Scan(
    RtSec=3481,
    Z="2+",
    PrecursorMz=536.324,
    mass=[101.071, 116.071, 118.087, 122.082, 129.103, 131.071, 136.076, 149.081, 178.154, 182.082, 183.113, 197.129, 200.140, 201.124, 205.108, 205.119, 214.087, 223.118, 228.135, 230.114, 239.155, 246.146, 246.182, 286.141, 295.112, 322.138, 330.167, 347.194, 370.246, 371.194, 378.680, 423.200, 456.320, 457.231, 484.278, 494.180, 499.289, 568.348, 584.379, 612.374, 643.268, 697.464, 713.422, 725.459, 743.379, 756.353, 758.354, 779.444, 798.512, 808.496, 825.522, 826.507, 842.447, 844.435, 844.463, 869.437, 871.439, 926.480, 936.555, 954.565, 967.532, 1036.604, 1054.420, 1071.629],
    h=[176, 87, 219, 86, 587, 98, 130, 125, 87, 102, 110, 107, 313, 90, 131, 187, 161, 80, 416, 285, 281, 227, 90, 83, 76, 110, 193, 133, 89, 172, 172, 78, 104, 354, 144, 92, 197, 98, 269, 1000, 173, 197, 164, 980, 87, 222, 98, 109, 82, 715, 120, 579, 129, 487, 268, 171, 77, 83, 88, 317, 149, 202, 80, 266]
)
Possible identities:
* KIQEILTQV, 90%
Neutral mass: 1070.633 Da | Order not fixed by the main ion series: K1-Q3
Annotated peaks:
Q immonium	101.071
y1	118.087
y2	246.146
y3-NH3	330.167
y3	347.194
b3	370.246
IQE internal	371.194
IQEI internal	484.278
b4	499.289
b5	612.374
a6	697.464
b6	725.459
a7	798.512
b7-H2O	808.496
b7	826.507
b8-H2O	936.555
b8	954.565
Likely also present: NLMEQPIKV, charge 2, m/z 536.30; its peaks: b2 228.135, y2 246.182, y4 456.320, y5 584.379, y6 713.422, y7 844.463

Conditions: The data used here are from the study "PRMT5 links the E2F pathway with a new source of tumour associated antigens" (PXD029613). Sample: Homo sapiens. Recorded for this sample: strain: HCT116; material: colon cancer cells. Enzyme: none (no digestion step). Instrument: Orbitrap Fusion Lumos.